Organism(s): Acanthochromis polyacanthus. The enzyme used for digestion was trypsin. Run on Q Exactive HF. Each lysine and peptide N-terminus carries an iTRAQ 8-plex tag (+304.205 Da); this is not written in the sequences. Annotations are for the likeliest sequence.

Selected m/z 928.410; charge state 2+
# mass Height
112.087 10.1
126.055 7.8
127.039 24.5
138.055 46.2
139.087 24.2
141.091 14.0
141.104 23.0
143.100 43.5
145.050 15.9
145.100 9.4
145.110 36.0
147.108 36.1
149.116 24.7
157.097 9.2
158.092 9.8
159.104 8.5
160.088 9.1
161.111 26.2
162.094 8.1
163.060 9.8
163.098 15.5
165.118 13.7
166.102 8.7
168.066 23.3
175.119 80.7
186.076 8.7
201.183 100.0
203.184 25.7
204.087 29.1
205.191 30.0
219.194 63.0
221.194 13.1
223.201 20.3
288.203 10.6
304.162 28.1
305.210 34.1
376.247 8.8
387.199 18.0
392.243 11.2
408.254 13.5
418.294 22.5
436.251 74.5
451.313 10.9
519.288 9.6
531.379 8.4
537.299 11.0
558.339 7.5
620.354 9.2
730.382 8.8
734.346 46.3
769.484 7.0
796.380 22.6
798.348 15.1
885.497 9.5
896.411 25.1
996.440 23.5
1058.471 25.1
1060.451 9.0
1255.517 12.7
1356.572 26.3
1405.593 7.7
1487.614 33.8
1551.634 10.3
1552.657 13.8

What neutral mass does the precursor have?
Result 1854.805 Da; calc: (m/z − 1.00728) × 2.

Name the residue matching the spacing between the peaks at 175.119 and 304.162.
The observed gap, 129.043, agrees with the residue mass of glutamate (E), 129.043.

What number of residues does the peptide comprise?
13 residues.

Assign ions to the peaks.
m/z 112.087: R-NH3 immonium
m/z 158.092: y1-NH3
m/z 175.119: y1
m/z 304.162: y2
m/z 305.210: intact tag
m/z 387.199: y3-CH4SO
m/z 408.254: a1
m/z 436.251: b1
m/z 519.288: b2-H2O
m/z 537.299: b2
m/z 734.346: y6-CH4SO
m/z 796.380: b5
m/z 798.348: y6
m/z 896.411: prec-CH4SO++
m/z 996.440: y8-CH4SO
m/z 1058.471: b7
m/z 1060.451: y8
m/z 1255.517: y11-CH4SO
m/z 1356.572: y12-CH4SO
m/z 1552.657: b11

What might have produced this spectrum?
MTGSDFDFAEM(+15.99)ER, 99%